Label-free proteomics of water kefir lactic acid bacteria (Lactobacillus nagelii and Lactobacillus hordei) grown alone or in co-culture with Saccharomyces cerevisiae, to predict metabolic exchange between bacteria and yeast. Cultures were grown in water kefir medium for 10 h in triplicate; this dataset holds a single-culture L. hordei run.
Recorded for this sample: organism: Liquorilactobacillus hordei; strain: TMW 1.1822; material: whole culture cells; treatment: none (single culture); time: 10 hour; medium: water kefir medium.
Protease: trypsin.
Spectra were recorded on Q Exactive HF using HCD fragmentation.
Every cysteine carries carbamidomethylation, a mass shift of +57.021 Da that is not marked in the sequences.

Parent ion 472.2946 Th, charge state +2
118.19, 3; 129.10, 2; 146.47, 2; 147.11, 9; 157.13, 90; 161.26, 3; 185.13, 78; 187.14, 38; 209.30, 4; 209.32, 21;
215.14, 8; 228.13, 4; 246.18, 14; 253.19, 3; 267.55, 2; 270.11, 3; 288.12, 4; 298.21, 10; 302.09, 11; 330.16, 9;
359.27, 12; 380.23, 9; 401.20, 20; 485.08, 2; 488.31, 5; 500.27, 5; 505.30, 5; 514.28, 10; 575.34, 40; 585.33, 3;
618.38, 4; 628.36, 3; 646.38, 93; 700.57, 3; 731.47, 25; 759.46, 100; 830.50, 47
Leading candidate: LAIASELVK, probability 0.99
PTMs: none | Formula: C43H78N10O13 | Theoretical neutral mass: 942.5750 Da | Precursor error: -0.4 ppm | Cleavages seen: 8 of 8 | Protein: D-alanyl-D-alanine dipeptidase (BSQ49_03245, A0A3Q8CSH4) | Order taken from the database: none
Fragment annotation:
118.19, 3 = none; 129.10, 2 = y1-H2O; 146.47, 2 = none; 147.11, 9 = y1; 157.13, 90 = a2; 161.26, 3 = none; 185.13, 78 = b2; 187.14, 38 = none; 209.30, 4 = none; 209.32, 21 = none;
215.14, 8 = none; 228.13, 4 = none; 246.18, 14 = y2; 253.19, 3 = none; 267.55, 2 = none; 270.11, 3 = int ASE-H2O; 288.12, 4 = int ASE; 298.21, 10 = b3; 302.09, 11 = none; 330.16, 9 = int SEL;
359.27, 12 = y3; 380.23, 9 = y7++; 401.20, 20 = int IASE; 485.08, 2 = none; 488.31, 5 = y4; 500.27, 5 = none; 505.30, 5 = none; 514.28, 10 = none; 575.34, 40 = y5; 585.33, 3 = b6;
618.38, 4 = none; 628.36, 3 = y6-H2O; 646.38, 93 = y6; 700.57, 3 = none; 731.47, 25 = none; 759.46, 100 = y7; 830.50, 47 = y8